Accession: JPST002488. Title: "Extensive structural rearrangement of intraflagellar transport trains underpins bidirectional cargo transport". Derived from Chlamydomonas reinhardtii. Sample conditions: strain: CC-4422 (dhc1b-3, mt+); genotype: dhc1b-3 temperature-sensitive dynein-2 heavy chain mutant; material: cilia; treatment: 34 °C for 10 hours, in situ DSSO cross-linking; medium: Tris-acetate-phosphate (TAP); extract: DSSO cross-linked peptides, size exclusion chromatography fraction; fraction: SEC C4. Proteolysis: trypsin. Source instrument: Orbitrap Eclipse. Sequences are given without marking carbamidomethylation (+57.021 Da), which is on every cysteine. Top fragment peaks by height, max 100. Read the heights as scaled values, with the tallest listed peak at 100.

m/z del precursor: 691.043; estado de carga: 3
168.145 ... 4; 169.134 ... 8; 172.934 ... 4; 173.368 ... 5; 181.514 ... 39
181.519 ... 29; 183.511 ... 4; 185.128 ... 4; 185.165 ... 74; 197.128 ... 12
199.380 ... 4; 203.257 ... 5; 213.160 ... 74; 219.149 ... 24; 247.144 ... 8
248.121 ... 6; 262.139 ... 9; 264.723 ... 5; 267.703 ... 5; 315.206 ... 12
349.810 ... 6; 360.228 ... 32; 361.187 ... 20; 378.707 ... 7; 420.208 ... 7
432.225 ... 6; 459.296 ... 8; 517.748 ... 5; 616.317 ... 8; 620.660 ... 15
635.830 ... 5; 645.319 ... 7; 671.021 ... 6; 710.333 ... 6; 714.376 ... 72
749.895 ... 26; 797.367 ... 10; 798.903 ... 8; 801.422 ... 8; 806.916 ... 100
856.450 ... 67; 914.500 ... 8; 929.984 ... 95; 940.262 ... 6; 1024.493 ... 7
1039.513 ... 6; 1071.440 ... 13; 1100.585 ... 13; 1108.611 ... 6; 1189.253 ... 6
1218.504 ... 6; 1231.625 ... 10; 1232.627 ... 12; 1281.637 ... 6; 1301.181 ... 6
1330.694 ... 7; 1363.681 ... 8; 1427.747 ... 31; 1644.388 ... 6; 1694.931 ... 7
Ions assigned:
262.14: y2
420.21: y4
645.32: y6
801.42: y7
914.50: y8
1100.59: y9
1231.63: y10
616.32: y10²⁺
1330.69: y11
1427.75: y12
714.38: y12²⁺
749.90: y13²⁺
806.92: y14²⁺
856.45: y15²⁺
929.98: y16²⁺
213.16: b2
360.23: b3
459.30: b4
185.17: a2
169.13: internal-PV-CO
197.13: internal-PV
219.15: internal-FV-CO
247.14: internal-FV
361.19: internal-FVN
432.23: internal-FVNA
1232.63: y10 isotope
Assignment: VLFVNAPVMWLRPQSADK
Certainty: 0.99
Competing matches: nothing close
Modifications: none
Chemical formula: C96H151N25O24S
Monoisotopic mass: 2070.1085 Da
Bonds covered: 13 of 17
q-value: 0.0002
From protein: AAA+ ATPase domain-containing protein (CHLRE_16g685450v5, A0A2K3CUR8)
Location: 4134-4151
Measured neutral mass: 2070.107 Da
Probable second peptide in the scan: ALAIQCVVFNCSDGLDYK (3+, m/z 691.66): b2 185.13, y6 710.33, y7 797.37, y9 1071.44, y10 1218.50